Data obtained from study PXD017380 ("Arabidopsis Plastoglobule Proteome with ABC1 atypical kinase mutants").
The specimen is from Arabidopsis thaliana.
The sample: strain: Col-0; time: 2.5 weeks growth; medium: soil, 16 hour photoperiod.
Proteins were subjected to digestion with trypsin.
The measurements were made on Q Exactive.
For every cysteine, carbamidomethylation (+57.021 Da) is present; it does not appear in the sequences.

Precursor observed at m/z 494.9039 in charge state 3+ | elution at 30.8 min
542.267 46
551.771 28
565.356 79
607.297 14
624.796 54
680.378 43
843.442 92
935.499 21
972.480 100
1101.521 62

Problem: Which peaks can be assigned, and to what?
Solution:
565.356 y4
680.378 y5
843.442 y6
972.480 y7
1101.521 y8
624.796 y9++
542.267 y8-H2O++

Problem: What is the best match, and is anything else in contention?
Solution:
- AYFEEYDYRVK - secure, 99%

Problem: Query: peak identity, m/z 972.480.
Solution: mz=972.480; ion=y7; description=the last 7 residues (EYDYRVK), charge 1+

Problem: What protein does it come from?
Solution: Translocase of chloroplast 159, chloroplastic (TOC159, O81283), residues 1169 to 1179 (not unique: other genes encoding it, 4).

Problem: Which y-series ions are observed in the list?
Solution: y4, y5, y6, y7, y8 and y9.

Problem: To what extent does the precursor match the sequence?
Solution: Error in ppm: +4.8 (calculated m/z 494.9015).